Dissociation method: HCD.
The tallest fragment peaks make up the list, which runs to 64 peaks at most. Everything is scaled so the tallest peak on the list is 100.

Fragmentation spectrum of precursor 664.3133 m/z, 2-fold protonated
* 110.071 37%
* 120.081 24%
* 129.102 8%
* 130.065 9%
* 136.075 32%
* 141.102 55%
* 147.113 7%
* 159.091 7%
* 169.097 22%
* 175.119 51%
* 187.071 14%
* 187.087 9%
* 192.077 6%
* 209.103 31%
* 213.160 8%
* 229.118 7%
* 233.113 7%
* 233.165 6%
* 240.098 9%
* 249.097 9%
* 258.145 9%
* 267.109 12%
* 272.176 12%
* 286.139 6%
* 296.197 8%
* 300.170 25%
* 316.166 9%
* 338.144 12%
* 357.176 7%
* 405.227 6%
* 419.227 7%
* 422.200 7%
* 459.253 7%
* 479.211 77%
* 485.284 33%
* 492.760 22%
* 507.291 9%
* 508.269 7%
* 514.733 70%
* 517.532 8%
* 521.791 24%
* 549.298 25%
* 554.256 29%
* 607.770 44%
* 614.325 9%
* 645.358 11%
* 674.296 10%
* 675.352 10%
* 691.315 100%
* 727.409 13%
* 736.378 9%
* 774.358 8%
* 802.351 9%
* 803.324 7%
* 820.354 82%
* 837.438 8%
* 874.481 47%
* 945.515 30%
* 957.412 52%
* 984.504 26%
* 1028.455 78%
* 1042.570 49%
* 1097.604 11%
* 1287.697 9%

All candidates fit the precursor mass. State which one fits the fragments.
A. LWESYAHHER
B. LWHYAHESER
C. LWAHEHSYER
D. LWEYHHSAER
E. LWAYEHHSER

C
Matching b and y ions: 5 for A, 5 for B, 12 for C, 5 for D and 7 for E.

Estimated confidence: 99%
Peaks accounted for: 175.119 [y1], 554.256 [y4], 691.315 [y5], 820.354 [y6], 957.412 [y7], 479.211 [y7++], 1028.455 [y8], 514.733 [y8++], 607.770 [y9++], 300.170 [b2], 508.269 [b4], 774.358 [b6], 674.296 [y5-NH3], 802.351 [y6-H2O], 803.324 [y6-NH3], 422.200 [b7-H2O++], 272.176 [a2], 209.103 [int(AH)], 249.097 [int(HE-H2O)], 267.109 [int(HE)], 338.144 [int(AHE)], 110.071 [imm. H], 136.075 [imm. Y], 159.091 [imm. W]